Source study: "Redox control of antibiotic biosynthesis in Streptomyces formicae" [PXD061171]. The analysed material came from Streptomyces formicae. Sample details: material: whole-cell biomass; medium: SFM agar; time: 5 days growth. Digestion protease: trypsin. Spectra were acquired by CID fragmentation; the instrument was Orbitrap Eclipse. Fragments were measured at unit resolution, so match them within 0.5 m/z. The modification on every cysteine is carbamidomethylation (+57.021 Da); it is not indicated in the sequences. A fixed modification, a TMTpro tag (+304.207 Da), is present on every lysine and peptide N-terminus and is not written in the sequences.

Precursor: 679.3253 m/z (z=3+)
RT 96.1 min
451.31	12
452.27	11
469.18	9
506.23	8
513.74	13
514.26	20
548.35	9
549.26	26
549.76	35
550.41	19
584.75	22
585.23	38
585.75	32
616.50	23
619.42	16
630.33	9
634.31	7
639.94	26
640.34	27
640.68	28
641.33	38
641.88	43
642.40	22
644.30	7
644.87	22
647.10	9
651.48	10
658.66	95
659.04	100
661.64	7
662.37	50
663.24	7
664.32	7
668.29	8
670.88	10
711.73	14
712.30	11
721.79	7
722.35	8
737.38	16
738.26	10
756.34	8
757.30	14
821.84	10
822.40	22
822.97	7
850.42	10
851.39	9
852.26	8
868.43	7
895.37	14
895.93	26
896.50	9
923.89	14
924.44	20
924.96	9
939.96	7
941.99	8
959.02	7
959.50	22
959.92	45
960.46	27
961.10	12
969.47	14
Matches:
1. EDFSTAAAALCAEFGAT (60%)
Peaks accounted for: 549.76: b8^2+, 585.23: b9^2+, 641.33: b10^2+, 668.29: a3, 868.43: y8, 959.02: b16^2+